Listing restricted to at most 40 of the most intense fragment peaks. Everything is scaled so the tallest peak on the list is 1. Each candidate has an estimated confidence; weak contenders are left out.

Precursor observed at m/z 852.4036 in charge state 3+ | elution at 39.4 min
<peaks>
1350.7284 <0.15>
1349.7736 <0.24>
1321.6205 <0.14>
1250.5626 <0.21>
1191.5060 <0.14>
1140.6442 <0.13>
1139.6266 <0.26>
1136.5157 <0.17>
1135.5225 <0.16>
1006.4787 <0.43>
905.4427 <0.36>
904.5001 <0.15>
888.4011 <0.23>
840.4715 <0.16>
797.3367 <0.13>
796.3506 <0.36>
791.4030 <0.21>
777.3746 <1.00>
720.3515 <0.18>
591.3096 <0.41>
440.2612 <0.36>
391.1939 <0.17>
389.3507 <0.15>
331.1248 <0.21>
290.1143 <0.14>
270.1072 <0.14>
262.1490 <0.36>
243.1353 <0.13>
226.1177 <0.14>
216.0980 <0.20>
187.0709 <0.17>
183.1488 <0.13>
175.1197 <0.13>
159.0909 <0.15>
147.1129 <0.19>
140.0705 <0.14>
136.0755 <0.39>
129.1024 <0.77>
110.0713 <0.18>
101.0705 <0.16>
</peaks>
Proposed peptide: MFKAEALLSQDADETQGESLESR (prob. 99%)
Modifications: none
Molecular formula: C106H171N29O42S
Error: +1.3 ppm
Explained intensity: 52%
Precursor neutral mass: 2554.189 Da
Annotation: immonium Q 101.0705, y1 175.1197, internal DA 187.0709, internal SQ 216.0980, internal LE 243.1353, y2 262.1490, internal SQD 331.1248, y3 391.1939, y5 591.3096, y6 720.3515, y7 777.3746, b7 791.4030, y8-NH3 888.4011, b8 904.5001, y8 905.4427, y9 1006.4787, y10 1135.5225, y10 isotope 1136.5157, y11 1250.5626

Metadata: Sample details: run type: standard. MS2 fragmentation method: HCD. The sample consists of synthetic peptides.